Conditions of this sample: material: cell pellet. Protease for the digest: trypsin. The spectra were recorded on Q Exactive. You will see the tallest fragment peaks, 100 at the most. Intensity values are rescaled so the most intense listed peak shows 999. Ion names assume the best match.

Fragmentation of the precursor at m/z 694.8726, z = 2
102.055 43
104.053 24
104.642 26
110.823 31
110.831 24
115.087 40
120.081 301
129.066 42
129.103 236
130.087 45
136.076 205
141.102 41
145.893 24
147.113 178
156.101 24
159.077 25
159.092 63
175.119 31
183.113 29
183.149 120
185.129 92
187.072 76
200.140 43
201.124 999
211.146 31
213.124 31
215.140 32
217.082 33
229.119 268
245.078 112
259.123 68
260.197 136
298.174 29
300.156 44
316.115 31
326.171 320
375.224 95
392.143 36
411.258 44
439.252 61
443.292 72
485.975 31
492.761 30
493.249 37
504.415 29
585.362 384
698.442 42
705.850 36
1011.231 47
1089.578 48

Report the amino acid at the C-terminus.
The residue is lysine (K).

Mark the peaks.
147.113 y1 | 260.197 y2 | 375.224 y3 | 585.362 y5 | 698.442 y6 | 1089.578 y9 | 229.119 b2 | 300.156 b3 | 129.103 y1-H2O | 130.087 y1-NH3 | 201.124 a2 | 159.077 internal-AD-CO | 183.149 internal-LP-CO | 185.129 internal-LA | 187.072 internal-AD | 211.146 internal-LP | 217.082 internal-DE-CO | 245.078 internal-DE | 316.115 internal-ADE | 326.171 internal-PID | 392.143 internal-DEF | 102.055 imm(E) | 120.081 imm(F)

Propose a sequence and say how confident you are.
DLADEFLPIDLK (prob. 99%)

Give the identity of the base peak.
Ion a2 is the peak at m/z 201.124: the first 2 residues (DL), charge 1+, minus CO.